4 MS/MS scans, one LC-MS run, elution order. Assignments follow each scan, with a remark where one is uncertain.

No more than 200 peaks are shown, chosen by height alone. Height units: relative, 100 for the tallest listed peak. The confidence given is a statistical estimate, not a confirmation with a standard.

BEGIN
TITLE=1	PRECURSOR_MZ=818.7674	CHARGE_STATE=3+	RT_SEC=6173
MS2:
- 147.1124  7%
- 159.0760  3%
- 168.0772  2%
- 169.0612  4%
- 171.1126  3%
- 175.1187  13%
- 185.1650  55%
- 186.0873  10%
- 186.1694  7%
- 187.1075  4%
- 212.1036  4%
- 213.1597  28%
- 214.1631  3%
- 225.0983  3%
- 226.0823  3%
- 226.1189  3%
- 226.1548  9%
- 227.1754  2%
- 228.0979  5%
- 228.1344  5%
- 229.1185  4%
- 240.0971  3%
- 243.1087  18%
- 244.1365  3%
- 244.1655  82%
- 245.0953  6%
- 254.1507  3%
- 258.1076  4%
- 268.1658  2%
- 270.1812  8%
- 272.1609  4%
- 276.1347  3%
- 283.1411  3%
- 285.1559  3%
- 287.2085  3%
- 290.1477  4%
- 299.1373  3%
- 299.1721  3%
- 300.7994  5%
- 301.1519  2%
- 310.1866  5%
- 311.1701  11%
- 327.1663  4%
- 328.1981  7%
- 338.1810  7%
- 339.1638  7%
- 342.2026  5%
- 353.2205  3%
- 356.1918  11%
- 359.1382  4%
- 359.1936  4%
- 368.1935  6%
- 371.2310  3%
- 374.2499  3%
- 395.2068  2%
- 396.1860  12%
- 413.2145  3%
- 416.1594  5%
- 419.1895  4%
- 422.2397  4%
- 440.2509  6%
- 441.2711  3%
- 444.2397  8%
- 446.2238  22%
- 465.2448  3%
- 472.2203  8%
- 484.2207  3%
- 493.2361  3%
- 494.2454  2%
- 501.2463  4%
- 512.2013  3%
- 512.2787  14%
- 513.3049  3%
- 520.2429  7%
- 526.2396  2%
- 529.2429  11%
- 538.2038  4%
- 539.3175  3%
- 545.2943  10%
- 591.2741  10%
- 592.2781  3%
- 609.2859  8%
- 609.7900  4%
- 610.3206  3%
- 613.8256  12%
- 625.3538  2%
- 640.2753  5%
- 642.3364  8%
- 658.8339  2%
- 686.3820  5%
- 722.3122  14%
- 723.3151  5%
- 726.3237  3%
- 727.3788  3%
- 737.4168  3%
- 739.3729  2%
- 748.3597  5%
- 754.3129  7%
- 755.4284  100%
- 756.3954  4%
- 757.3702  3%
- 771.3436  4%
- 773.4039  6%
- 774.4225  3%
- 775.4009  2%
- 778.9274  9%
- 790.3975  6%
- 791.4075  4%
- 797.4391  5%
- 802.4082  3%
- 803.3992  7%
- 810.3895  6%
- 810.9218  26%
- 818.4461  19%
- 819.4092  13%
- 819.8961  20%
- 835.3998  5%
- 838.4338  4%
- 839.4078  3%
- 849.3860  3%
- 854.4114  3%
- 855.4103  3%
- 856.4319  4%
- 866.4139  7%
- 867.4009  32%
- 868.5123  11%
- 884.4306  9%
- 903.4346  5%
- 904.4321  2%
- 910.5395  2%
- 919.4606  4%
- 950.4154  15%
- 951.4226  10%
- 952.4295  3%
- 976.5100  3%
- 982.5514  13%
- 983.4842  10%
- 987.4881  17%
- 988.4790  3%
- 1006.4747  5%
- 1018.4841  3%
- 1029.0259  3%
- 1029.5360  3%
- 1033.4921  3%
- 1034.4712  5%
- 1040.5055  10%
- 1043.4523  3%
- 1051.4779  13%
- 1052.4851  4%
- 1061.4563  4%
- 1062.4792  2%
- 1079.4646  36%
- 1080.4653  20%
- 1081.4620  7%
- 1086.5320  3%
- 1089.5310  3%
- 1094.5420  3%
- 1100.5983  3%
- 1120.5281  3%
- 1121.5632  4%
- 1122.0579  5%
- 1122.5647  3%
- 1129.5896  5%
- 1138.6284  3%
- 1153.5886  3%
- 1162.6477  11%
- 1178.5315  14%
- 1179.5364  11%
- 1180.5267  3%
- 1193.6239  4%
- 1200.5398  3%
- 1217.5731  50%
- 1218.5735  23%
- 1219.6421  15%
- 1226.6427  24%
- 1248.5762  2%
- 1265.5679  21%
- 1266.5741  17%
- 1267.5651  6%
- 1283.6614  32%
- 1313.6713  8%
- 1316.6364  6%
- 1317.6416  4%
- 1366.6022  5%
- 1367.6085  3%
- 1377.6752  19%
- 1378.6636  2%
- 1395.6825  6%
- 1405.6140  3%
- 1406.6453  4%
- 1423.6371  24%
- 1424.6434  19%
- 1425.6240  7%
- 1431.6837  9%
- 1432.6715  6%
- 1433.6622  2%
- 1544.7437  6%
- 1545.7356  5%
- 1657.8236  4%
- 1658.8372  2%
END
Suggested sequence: LVGQGATAVLLDVPNSEGET(+27.99)EAKK
Reliability: very low, 35%
Not ruled out: none of these [medium, 65%]
Measured neutral mass: 2453.280 Da
Interpreted peaks: 147.1124 y1 | 790.3975 y7 | 1006.4747 y9 | 1120.5281 y10 | 1217.5731 y11 | 609.2859 y11^2 | 1316.6364 y12 | 1544.7437 y14 | 1657.8236 y15 | 1029.0259 y20^2 | 1121.5632 y22^2 | 213.1597 b2 | 270.1812 b3 | 797.4391 b9 | 910.5395 b10 | 1138.6284 b12 | 1200.5398 y11-17 | 610.3206 b7-17 | 185.1650 a2 | 186.1694 a2 isotope | 214.1631 b2 isotope | 609.7900 y11^2 isotope | 791.4075 y7 isotope | 1029.5360 y20^2 isotope | 1122.0579 y22^2 isotope | 1122.5647 y22^2 2nd isotope | 1218.5735 y11 isotope | 1317.6416 y12 isotope | 1545.7356 y14 isotope | 1658.8372 y15 isotope

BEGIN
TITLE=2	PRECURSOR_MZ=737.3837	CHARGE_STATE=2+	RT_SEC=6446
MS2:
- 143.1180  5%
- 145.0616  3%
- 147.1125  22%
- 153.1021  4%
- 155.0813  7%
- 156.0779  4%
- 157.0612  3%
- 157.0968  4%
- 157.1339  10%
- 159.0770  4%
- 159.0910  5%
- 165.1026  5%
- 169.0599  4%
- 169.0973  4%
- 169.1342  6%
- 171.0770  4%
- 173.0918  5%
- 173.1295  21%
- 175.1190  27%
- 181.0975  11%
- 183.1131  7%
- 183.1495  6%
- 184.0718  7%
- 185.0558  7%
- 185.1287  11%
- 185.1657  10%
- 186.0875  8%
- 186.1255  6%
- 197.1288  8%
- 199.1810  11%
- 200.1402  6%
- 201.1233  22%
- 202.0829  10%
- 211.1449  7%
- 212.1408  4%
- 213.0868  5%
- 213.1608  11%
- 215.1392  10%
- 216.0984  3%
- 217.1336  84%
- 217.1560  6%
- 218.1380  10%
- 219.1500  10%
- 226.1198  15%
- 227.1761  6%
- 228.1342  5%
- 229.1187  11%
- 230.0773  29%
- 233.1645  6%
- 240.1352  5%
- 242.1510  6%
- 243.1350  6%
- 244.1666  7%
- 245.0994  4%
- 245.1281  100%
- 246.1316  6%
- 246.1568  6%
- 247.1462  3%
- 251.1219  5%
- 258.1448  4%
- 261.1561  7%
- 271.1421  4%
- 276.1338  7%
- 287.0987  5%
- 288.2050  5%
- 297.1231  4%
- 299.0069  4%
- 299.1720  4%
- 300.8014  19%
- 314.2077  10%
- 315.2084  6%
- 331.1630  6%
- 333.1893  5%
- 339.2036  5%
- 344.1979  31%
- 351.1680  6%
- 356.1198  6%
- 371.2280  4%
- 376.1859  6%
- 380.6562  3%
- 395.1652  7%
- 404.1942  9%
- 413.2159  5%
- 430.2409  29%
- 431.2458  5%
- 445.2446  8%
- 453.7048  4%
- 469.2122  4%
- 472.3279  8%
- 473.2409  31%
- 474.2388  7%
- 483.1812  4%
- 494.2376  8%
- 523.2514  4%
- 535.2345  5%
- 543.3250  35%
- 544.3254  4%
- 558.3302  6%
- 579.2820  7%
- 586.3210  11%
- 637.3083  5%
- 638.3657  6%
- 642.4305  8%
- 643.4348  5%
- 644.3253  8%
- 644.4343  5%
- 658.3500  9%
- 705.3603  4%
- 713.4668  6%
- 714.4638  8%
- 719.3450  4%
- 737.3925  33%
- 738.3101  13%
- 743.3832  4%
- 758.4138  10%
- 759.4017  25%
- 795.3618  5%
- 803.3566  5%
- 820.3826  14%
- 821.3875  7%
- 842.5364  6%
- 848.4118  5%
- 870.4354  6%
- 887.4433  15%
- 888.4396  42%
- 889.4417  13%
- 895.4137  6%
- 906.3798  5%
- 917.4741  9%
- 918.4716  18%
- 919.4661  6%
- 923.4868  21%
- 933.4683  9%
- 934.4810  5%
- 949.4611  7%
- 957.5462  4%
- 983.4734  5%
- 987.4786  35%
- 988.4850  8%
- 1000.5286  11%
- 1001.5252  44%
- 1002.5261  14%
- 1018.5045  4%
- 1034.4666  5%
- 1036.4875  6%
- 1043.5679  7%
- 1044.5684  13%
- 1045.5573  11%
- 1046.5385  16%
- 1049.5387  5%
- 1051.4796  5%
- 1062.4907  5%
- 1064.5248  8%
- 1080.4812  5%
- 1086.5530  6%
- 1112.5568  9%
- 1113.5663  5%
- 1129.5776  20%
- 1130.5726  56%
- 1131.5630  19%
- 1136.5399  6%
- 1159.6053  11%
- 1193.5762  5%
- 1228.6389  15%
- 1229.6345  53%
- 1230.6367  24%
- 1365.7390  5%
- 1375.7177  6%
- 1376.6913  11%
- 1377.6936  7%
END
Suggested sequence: PFVELETN(+0.98)LPASR
Reliability: high, 99%
Not ruled out: none
Formula: C66H104N16O22; Intensity explained: 44%; Backbone bonds with an ion: 11 of 12; Protein's organism: Rattus norvegicus; Measured neutral mass: 1472.753 Da; Order not fixed by the main ion series: A11-S12
Interpreted peaks: 175.1190 y1 | 333.1893 y3 | 430.2409 y4 | 543.3250 y5 | 658.3500 y6 | 759.4017 y7 | 888.4396 y8 | 1001.5252 y9 | 1130.5726 y10 | 1229.6345 y11 | 1376.6913 y12 | 245.1281 b2 | 344.1979 b3 | 473.2409 b4 | 586.3210 b5 | 413.2159 y4-17 | 870.4354 y8-18 | 1112.5568 y10-18 | 217.1336 a2 | 445.2446 a4 | 558.3302 a5 | 159.0770 int. AS | 169.0973 int. PA | 183.1495 int. LP-28 | 201.1233 int. VE-28 | 211.1449 int. LP | 215.1392 int. EL-28 | 219.1500 int. FV-28 | 229.1187 int. VE | 243.1350 int. EL | 247.1462 int. FV | 376.1859 int. FVE | 218.1380 a2 isotope | 246.1316 b2 isotope | 431.2458 y4 isotope | 544.3254 y5 isotope | 889.4417 y8 isotope | 1002.5261 y9 isotope | 1113.5663 y10-18 isotope | 1230.6367 y11 isotope | 1377.6936 y12 isotope

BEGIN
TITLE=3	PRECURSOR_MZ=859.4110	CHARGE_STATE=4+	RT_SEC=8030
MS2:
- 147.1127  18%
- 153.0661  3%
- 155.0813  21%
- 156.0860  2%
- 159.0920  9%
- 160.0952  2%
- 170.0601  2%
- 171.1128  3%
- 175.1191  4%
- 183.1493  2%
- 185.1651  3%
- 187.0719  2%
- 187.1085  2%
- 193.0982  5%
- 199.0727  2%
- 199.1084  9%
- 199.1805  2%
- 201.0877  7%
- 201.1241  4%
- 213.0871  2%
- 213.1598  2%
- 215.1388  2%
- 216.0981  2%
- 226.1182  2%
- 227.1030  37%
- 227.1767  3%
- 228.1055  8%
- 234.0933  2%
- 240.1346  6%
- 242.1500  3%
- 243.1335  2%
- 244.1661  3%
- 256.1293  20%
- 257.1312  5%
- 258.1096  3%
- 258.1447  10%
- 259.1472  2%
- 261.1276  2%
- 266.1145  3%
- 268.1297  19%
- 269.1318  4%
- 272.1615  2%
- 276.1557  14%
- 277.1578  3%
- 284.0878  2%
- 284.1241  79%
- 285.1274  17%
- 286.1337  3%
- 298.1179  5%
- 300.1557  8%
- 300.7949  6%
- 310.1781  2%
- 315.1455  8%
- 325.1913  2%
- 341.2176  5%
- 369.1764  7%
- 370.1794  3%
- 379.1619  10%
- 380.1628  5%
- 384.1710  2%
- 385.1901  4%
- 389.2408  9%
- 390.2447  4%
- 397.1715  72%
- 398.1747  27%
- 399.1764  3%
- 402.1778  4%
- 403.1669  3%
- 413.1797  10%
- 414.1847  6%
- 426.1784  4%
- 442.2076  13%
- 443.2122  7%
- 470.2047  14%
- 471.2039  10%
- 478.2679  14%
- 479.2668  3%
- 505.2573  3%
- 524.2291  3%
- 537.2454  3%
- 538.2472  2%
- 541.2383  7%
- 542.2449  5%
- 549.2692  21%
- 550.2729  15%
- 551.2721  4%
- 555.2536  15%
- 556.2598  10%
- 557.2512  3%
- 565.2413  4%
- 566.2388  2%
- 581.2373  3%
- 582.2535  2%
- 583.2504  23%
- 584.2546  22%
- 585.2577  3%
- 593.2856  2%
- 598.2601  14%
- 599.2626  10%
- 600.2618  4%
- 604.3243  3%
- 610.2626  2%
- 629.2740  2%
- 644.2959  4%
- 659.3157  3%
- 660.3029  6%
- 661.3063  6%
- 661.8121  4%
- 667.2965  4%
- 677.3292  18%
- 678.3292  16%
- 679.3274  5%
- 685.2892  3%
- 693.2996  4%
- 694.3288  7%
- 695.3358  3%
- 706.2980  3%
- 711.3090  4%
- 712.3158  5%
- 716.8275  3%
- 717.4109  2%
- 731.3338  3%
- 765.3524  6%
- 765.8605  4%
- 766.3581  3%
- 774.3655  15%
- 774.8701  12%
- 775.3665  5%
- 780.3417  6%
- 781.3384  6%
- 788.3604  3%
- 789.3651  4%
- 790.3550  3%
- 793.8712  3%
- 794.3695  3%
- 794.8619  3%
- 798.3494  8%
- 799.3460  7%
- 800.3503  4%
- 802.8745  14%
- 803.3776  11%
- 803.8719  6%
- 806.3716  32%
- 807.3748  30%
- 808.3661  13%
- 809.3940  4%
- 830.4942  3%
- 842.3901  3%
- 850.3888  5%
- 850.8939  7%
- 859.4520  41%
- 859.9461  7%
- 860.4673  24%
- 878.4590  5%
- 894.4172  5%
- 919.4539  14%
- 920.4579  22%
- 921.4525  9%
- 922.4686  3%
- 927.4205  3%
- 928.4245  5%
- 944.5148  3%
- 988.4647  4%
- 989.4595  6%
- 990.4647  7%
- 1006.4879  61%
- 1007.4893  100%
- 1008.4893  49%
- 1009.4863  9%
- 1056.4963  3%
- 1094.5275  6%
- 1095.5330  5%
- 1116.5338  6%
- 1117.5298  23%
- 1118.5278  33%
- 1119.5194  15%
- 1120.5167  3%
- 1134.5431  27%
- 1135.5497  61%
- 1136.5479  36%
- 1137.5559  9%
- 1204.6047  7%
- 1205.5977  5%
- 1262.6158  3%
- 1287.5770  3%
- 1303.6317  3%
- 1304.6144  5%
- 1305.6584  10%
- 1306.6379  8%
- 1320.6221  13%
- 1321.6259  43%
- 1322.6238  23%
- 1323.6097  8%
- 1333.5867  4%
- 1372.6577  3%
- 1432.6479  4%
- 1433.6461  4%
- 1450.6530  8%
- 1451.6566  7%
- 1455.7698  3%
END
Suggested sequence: GYSFGH(+57.02)PSSVAGEVVFNTGLGGYSEALTDPAYK
Reliability: very low, 20%
Not ruled out: (+57.02)-GYSFGHPSSVAGEVVFNTGLGGYSEALTDPAYK [very low, 15%]; none of these [medium, 65%]
The fragments leave the site open.
Measured neutral mass: 3433.615 Da
Interpreted peaks (first sequence): 147.1127 y1 | 310.1781 y2 | 478.2679 y4 | 593.2856 y5 | 694.3288 y6 | 878.4590 y8 | 1007.4893 y9 | 1094.5275 y10 | 706.2980 b6 | 402.1778 b7^2 | 1333.5867 b13 | 667.2965 b13^2 | 1432.6479 b14 | 716.8275 b14^2 | 990.4647 y9-17 | 677.3292 y13-18^2 | 1135.5497 y22-18^2 | 193.0982 a2 | 240.1346 int. SVA-18 | 258.1096 int. AGE | 258.1447 int. SVA | 272.1615 int. TGL | 284.1241 int. DPA | 399.1764 int. FGH(+57.02) | 259.1472 int. SVA isotope | 285.1274 int. DPA isotope | 286.1337 int. DPA 2nd isotope | 479.2668 y4 isotope | 695.3358 y6 isotope | 1008.4893 y9 isotope | 1009.4863 y9 2nd isotope | 1095.5330 y10 isotope | 1433.6461 b14 isotope

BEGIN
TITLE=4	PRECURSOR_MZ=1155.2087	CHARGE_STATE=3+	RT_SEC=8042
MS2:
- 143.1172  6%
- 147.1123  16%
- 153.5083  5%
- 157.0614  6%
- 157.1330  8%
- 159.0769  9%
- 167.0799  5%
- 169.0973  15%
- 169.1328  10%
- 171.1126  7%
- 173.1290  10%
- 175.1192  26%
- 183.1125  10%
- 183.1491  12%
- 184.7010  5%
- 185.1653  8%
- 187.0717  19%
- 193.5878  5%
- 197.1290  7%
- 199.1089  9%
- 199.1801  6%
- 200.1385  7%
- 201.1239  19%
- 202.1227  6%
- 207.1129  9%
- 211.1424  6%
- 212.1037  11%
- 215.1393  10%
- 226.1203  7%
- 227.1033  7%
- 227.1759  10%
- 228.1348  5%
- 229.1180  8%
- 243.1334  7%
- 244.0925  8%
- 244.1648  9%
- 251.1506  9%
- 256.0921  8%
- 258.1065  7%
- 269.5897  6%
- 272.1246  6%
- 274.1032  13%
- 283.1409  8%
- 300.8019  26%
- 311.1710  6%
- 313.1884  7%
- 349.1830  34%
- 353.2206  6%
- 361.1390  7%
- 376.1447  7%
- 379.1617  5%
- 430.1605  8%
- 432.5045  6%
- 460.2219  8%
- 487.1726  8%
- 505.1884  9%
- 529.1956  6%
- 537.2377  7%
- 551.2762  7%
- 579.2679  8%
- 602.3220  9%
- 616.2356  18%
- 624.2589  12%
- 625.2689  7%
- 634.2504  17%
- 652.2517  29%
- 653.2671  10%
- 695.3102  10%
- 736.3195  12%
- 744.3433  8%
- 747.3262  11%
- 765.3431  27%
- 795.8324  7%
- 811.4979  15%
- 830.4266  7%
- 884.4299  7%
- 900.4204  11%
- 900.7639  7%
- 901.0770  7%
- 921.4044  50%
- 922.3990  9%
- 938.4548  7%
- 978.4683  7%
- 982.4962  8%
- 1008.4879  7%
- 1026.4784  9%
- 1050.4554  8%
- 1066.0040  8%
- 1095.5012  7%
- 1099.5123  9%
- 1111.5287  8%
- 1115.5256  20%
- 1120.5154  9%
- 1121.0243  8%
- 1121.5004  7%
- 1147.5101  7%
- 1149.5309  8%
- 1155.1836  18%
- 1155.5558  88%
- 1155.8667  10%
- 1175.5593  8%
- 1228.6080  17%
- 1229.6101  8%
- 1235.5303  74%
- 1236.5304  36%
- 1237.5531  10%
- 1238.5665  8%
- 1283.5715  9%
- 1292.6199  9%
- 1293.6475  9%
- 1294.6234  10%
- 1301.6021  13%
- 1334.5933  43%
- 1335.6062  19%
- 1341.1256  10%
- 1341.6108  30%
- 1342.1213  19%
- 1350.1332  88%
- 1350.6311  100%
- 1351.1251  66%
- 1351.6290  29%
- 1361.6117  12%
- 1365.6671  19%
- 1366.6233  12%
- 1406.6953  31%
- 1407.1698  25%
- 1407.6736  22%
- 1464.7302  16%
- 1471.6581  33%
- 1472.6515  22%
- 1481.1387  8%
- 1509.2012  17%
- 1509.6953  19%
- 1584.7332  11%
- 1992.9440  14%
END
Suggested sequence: DASSSGFLPSFQHFATQAIHVGQEPEQW(+31.99)SSR
Reliability: fairly high, 85%
Not ruled out: none of these [very low, 15%]
Formula: C152H219N43O51; Intensity explained: 56%; Backbone bonds with an ion: 19 of 30; Protein's organism: Rattus norvegicus; Measured neutral mass: 3462.604 Da; Order not fixed by the main ion series: D1-A2, S5-G6, S10-Q12, A15-A18, G22-Q23, P25-E26, Q27-W28
Interpreted peaks: 175.1192 y1 | 349.1830 y3 | 695.3102 y5 | 921.4044 y7 | 1050.4554 y8 | 1235.5303 y10 | 1334.5933 y11 | 1471.6581 y12 | 736.3195 y12^2 | 1584.7332 y13 | 978.4683 y17^2 | 1120.5154 y19^2 | 1301.6021 y22^2 | 1350.1332 y23^2 | 1406.6953 y24^2 | 187.0717 b2 | 274.1032 b3 | 361.1390 b4 | 505.1884 b6 | 652.2517 b7 | 765.3431 b8 | 1361.6117 b13 | 1992.9440 b19 | 1111.5287 y19-18^2 | 1175.5593 y20-18^2 | 1292.6199 y22-18^2 | 1341.1256 y23-18^2 | 1341.6108 y23-17^2 | 256.0921 b3-18 | 430.1605 b5-18 | 487.1726 b6-18 | 634.2504 b7-18 | 747.3262 b8-18 | 159.0769 a2 | 624.2589 a7 | 1149.5309 prec-17^3 | 183.1491 int. LP-28 | 199.1089 int. EP-28 | 211.1424 int. LP | 227.1033 int. EP | 251.1506 int. IH | 258.1065 int. QE | 313.1884 int. QAI | 379.1617 int. SSGF | 460.2219 int. PSFQ | 744.3433 int. PSFQHF | 1121.0243 y19^2 isotope | 1236.5304 y10 isotope | 1335.6062 y11 isotope | 1342.1213 y23-17^2 isotope | 1350.6311 y23^2 isotope | 1351.1251 y23^2 2nd isotope | 1351.6290 y23^2 3rd isotope | 1472.6515 y12 isotope

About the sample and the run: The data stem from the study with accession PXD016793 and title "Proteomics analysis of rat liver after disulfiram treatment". Species: Rattus norvegicus. The sample: strain: Sprague-Dawley; material: liver; treatment: none (standard diet alone); dose: 0 mg/kg body weight; medium: standard diet; time: 12 weeks. The protease used was trypsin. Instrument = Q Exactive; fragmentation = HCD.